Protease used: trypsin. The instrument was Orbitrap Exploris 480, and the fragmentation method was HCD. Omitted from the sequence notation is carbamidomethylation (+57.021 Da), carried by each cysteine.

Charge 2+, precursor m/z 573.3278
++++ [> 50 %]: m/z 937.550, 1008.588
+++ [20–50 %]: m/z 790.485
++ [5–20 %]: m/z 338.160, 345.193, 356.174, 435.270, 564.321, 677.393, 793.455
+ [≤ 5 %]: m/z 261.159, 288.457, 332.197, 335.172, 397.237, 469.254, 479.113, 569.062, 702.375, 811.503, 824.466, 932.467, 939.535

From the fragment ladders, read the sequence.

Precursor m/z 573.3278 at 2+ works out to 1144.641 Da neutral mass.

y ions: C-terminus first, starting mass water plus a proton (19.018):
y 435.270: +416.252 = residues not identified by this step
y 564.321: +129.051 = E
y 677.393: +113.072 = L/I
y 790.485: +113.092 = L/I
y 937.550: +147.065 = F
y 1008.588: +71.038 = A
What is left from the last y ion to MH+: 137.06 = H

b series, read from the N-terminus, beginning at a proton (1.007):
b 356.174: +355.167 = residues not identified by this step
b 469.254: +113.080 = L/I
b 824.466: +355.212 = residues not identified by this step
Gap between the last b ion and the whole peptide (MH+, less water): 303.17 = tentatively F + R, order unknown

Given the precursor mass, the b ion at 824.466 and the y ion at 435.270 break bonds that are 113.08 apart: L/I

These steps get as far as HAFLLEL[303.17], leaving the gaps open. Any L could be I.

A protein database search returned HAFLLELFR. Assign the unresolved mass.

Gap 303.17 -> FR (303.170)
Whole peptide: calculated 1144.639 Da, measured 1144.641.

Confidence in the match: 0.99
Ion assignments:
937.550 y7
1008.588 y8
790.485 y6
564.321 y4
677.393 y5
338.160 b3-H2O
356.174 b3
435.270 y3
261.159 internal-FL
824.466 b7
469.254 b4
332.197 internal-AFL